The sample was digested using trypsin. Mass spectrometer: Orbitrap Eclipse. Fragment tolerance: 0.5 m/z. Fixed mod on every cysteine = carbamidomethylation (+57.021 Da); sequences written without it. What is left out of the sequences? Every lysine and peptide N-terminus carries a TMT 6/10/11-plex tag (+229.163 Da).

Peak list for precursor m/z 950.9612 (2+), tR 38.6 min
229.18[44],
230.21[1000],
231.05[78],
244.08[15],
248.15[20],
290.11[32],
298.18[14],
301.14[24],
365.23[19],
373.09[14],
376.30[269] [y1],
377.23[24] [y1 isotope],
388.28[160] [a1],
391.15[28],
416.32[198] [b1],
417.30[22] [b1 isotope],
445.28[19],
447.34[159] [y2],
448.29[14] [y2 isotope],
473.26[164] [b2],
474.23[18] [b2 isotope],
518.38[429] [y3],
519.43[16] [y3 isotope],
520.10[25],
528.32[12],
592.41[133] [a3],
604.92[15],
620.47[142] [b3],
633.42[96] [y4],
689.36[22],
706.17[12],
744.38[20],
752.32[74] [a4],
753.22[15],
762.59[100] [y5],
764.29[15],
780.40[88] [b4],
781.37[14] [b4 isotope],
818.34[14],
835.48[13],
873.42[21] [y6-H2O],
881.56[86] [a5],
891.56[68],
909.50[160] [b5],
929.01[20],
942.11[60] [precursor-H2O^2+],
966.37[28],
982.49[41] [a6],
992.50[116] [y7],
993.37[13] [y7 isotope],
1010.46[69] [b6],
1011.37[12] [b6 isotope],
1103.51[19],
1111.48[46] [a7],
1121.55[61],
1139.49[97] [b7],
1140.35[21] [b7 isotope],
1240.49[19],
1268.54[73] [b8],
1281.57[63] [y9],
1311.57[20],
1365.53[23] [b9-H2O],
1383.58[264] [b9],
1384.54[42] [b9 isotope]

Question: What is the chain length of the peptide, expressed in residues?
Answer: It has 12 residues.

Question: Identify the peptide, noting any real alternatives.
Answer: WGFCETEEDAAK (very strong)

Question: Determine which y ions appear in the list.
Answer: y1, y2, y3, y4, y5, y7 and y9.

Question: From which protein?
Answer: Protein sel-1 homolog 1 (Sel1l, Q9Z2G6), residues 161 to 172.